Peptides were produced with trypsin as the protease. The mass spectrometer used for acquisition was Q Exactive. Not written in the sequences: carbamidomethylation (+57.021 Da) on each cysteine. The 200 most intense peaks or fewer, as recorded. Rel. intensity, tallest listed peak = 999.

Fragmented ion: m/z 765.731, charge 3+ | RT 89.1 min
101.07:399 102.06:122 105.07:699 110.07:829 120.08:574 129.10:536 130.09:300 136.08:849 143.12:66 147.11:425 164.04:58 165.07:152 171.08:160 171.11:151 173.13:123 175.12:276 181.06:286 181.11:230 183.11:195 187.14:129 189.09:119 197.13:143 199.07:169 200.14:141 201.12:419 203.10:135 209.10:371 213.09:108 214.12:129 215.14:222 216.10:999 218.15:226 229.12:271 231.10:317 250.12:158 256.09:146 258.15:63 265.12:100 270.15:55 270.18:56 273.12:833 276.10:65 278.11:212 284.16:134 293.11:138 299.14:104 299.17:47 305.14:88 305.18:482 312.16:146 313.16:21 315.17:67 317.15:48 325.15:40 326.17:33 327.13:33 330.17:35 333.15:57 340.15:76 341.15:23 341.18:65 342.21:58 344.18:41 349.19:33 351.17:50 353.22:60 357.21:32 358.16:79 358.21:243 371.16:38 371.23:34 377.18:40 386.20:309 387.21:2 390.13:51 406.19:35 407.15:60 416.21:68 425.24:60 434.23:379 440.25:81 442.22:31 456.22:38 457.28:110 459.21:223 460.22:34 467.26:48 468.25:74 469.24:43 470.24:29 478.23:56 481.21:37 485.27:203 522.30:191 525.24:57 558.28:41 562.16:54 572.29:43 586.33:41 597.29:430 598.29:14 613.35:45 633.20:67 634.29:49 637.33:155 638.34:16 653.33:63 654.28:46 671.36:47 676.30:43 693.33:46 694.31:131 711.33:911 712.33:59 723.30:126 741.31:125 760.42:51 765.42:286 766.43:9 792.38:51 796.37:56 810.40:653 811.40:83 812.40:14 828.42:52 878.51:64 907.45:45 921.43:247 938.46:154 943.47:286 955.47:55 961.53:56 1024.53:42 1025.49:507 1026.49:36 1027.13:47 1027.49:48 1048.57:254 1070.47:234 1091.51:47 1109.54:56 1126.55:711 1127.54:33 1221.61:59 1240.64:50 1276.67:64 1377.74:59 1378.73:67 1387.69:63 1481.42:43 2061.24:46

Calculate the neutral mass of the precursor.
Neutral mass = 3 × (m/z − 1.00728) = 2294.171 Da.

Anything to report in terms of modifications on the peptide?
No, none to report.

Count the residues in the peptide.
21 residues in total.

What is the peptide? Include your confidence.
- SQGLVTELDLLTSQVNYESAK: high, 99%

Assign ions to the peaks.
immonium Q at 101.07, immonium E at 102.06, y1-H2O at 129.10, y1-NH3 at 130.09, immonium Y at 136.08, int. GL-CO at 143.12, y1 at 147.11, int. TS-H2O at 171.08, int. GL at 171.11, int. LT-CO at 187.14, int. TS at 189.09, int. LT-H2O at 197.13, b2-NH3 at 199.07, y2-H2O at 200.14, y2-NH3 at 201.12, int. TE-CO at 203.10, y4-NH3^2 at 209.10, int. TE-H2O at 213.09, int. VN at 214.12, int. LT at 215.14, b2 at 216.10, y2 at 218.15, int. LD at 229.12, int. TE at 231.10, int. NY-CO at 250.12, b3-NH3 at 256.09, int. YE-CO at 265.12, int. GLV at 270.18, b3 at 273.12, int. NY at 278.11, int. YE at 293.11, int. TSQ-H2O at 299.14, int. QGL at 299.17, y3 at 305.18, int. VTE-H2O at 312.16, int. VTE-H2O M+1 at 313.16, int. SQV at 315.17, int. TSQ at 317.15, int. TEL-H2O at 326.17, int. VTE at 330.17, int. ELD-H2O at 340.15, int. LDL at 342.21, int. TEL at 344.18, int. ELD at 358.16, a4 at 358.21, int. GLVT at 371.23, int. VNY at 377.18, b4 at 386.20, b4 M+1 at 387.21, int. NYE at 407.15, y4-H2O at 416.21, y4 at 434.23, a5 at 457.28, int. TELD at 459.21, int. TELD M+1 at 460.22, b5-H2O at 467.26, b5 at 485.27, b6 at 586.33, y5 at 597.29, y5 M+1 at 598.29, y6-H2O at 693.33, y6-NH3 at 694.31, y6 at 711.33, y6 M+1 at 712.33, y7 at 810.40, y7 M+1 at 811.40, y7 M+2 at 812.40, y8-NH3 at 921.43, y8 at 938.46, b9 at 943.47, y9 at 1025.49, y9 M+1 at 1026.49, y10 at 1126.55, y10 M+1 at 1127.54, y11-H2O at 1221.61

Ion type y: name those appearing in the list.
y1, y2, y3, y4, y5, y6, y7, y8, y9 and y10.

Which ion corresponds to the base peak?
The identity of the m/z 216.10 peak is b2: the first 2 residues (SQ), charge 1+.